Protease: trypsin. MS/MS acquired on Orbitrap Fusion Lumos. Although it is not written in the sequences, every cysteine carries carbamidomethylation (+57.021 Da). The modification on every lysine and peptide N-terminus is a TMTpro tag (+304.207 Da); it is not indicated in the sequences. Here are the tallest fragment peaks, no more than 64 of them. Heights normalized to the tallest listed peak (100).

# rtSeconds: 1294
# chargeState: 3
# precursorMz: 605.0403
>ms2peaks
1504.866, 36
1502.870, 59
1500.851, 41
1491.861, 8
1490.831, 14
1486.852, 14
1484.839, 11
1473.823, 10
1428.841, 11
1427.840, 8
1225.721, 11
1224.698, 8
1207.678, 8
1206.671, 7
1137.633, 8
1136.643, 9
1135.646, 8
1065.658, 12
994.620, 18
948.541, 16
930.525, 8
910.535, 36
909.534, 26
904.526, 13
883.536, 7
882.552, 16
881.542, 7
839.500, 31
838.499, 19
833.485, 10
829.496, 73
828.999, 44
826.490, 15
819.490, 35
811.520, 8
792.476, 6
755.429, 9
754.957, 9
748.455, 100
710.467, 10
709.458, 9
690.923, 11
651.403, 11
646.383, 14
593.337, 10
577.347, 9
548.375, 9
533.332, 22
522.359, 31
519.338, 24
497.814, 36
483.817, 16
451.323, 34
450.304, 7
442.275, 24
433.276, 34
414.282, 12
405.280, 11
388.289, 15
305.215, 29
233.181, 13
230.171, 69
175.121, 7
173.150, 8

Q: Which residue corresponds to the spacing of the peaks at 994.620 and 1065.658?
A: The difference is 71.038, which corresponds to alanine (A), residue mass 71.037.

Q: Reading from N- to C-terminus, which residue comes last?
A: Lysine (K).

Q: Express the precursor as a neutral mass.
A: That works out to 1812.099 Da: (m/z − 1.00728) × 3.

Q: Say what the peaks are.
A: 451.323 (y1), 522.359 (y2), 651.403 (y3), 748.455 (y4), 819.490 (y5), 948.541 (y6), 690.923 (y7^2), 433.276 (b1), 994.620 (b3), 497.814 (b3^2), 1065.658 (b4), 533.332 (b4^2), 646.383 (b6^2), 930.525 (y6-H2O), 405.280 (a1), 305.215 (whole tag)

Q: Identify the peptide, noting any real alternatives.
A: QKEAPEAK (0.99)

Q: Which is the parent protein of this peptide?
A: Nucleolin (Ncl, P09405), residues 289 to 296.

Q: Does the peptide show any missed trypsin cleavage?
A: 1 missed: after K2.